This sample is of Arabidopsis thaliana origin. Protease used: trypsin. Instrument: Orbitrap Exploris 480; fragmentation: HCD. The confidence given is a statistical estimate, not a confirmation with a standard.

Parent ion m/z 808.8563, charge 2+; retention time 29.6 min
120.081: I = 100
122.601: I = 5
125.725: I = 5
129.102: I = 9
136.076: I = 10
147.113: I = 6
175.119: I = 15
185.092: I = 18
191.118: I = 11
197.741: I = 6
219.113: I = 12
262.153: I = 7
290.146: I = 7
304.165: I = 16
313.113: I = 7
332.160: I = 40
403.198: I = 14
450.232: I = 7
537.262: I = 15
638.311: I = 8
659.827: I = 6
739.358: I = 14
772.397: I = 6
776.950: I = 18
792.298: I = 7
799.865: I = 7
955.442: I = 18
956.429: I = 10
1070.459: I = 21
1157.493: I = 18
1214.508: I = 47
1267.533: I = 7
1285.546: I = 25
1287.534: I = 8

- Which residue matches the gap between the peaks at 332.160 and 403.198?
  The observed gap, 71.038, agrees with the residue mass of alanine (A), 71.037.

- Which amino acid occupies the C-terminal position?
  Arginine, R.

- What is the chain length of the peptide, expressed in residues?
  16 residues.

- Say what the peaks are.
  175.119	y_1+ +R
262.153	y_2+ +S
450.232	y_4+ +ST
537.262	y_5+ +S
638.311	y_6+ +T
739.358	y_7+ +T
955.442	y_9+ +SE
1070.459	y_10+ +D
1157.493	y_11+ +S
1214.508	y_12+ +G
1285.546	y_13+ +A
185.092	b_2+ +[Acetyl]-AA
332.160	b_3+ +F
403.198	b_4+ +A
1267.533	y_13-H2O+
304.165	a_3+
191.118	int(AF-CO)
219.113	int(AF)
120.081	F immonium

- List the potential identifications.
  #1 [Acetyl]-AAFAGSDSETTSSTSR [99%]

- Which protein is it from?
  Catalytic/ hydrolase (At2g35440, Q682E0), residues 46 to 61 (other genes whose proteins hold it: 5).